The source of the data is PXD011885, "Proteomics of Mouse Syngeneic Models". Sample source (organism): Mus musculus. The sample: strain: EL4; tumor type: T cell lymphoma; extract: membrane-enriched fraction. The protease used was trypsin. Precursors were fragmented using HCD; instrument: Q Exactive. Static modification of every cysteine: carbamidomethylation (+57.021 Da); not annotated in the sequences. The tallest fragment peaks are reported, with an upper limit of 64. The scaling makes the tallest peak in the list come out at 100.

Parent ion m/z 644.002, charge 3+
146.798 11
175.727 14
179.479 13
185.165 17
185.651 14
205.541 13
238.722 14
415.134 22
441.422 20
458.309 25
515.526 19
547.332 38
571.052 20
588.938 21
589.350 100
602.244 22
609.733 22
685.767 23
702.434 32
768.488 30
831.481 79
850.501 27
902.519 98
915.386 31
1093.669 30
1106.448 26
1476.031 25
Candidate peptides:
- ASGEEQQGQLAELMALVR | 90%
Calculated monoisotopic mass: 1928.9626 Da | Bond coverage: 7 of 17 | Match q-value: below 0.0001 | Neutral mass: 1928.984 Da | Residues whose order the peaks leave open: A1-Q6, Q7-Q9, A15-R18
What each peak is: 458.309 = y4, 589.350 = y5 +M, 702.434 = y6 +L, 831.481 = y7 +E, 902.519 = y8 +A, 602.244 = b6, 915.386 = b9 +QGQ